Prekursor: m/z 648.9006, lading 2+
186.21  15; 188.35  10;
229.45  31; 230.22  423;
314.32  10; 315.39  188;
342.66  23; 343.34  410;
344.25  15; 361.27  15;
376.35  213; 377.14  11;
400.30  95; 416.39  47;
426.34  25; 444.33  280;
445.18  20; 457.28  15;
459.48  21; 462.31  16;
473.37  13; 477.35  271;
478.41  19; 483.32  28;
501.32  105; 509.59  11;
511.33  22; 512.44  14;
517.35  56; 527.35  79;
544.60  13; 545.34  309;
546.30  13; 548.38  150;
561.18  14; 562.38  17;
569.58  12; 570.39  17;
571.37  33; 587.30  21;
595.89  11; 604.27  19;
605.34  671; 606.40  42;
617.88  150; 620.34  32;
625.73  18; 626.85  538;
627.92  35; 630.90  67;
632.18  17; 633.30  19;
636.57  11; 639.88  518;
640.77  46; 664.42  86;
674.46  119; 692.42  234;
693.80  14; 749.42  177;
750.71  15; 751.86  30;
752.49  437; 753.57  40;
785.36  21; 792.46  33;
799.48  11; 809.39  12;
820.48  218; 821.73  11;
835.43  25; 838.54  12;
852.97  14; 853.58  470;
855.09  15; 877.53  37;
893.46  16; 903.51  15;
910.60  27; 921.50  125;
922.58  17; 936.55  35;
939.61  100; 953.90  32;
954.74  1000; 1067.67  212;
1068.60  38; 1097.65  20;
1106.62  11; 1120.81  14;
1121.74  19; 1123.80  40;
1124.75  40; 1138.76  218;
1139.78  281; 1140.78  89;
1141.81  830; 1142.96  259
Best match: [+229.1629]-LTTFGATK[+229.1629] (confident, 99%)
Modifications: a TMT 6/10/11-plex tag on the N-terminus and a TMT 6/10/11-plex tag on K8 | Monoisotopic mass: 1295.7855 Da | Explained intensity: 59% | Bond coverage: 7 of 7 | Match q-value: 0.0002 | Protein's organism: Paratrimastix pyriformis | Order not shown by the fragments: none
Identified fragments:
* 954.74 = y7
* 605.34 = y4
* 639.88 = prec-H2O 2+
* 853.58 = y6
* 752.49 = y5
* 343.34 = b1
* 545.34 = b3
* 444.33 = b2
* 477.35 = y2
* 692.42 = b4
* 820.48 = b6
* 376.35 = y1
* 315.39 = a1
* 749.42 = b5
* 548.38 = y3
* 921.50 = b7
* 674.46 = b4-H2O
* 664.42 = a4
* 527.35 = b3-H2O
* 517.35 = a3
* 416.39 = a2
* 606.40 = y4 isotope
* 753.57 = y5 isotope
* 936.55 = y7-H2O
* 792.46 = a6
* 426.34 = b2-H2O
* 835.43 = y6-H2O
* 587.30 = y4-H2O
* 445.18 = b2 isotope
* 478.41 = y2 isotope
* 922.58 = b7 isotope
* 546.30 = b3 isotope

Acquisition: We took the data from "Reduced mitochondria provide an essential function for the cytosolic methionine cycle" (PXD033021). Sample species: Paratrimastix pyriformis. The sample: material: cells; tmt channels: differential centrifugation subcellular fractions (LOPIT). enzyme=trypsin. Spectra were acquired by CID fragmentation; the instrument was Orbitrap Fusion. Low-resolution MS/MS; allow 0.5 m/z on fragment masses.